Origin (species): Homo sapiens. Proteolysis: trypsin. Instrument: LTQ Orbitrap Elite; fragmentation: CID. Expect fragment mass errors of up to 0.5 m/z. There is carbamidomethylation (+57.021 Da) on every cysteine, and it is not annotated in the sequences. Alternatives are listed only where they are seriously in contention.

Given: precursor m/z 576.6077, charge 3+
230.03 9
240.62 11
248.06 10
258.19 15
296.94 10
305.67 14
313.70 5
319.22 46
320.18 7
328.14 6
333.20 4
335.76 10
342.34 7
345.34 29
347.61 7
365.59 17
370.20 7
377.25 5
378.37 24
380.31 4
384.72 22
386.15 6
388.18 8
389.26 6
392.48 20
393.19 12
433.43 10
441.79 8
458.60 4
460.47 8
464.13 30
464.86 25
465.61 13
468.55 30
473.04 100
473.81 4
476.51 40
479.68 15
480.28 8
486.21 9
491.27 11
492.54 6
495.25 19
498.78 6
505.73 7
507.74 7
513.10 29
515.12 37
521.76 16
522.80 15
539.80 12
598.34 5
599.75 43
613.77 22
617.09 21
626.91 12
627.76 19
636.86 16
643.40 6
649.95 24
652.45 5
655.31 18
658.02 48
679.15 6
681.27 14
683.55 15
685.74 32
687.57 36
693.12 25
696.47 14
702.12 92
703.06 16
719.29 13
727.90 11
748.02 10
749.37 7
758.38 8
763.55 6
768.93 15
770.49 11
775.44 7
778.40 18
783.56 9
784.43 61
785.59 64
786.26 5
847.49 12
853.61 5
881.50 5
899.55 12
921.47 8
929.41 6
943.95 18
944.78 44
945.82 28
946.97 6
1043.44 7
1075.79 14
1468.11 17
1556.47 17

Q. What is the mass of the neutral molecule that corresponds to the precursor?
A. In daltons, 1726.801, from (m/z − 1.00728) × 3.

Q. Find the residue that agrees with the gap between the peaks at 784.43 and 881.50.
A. It works out to 97.07, which fits proline (P) (residue mass 97.05).

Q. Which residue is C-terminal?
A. Arginine, written R.

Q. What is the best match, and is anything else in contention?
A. RNHSCEPCQTLAVR, high

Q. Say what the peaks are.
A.
230.03  y4++
345.34  y3
380.31  a3
458.60  y4
473.04  y8++
495.25  b4
626.91  b10-H2O++
655.31  b5
683.55  b11-H2O++
687.57  y6
727.90  b12++
784.43  b6
847.49  y7
881.50  b7
944.78  y8
945.82  y8 M+1

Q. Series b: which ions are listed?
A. b4, b5, b6, b7 and b12.

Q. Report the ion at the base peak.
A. Identity of m/z 473.04: y8++ - the last 8 residues (PCQTLAVR), charge 2+.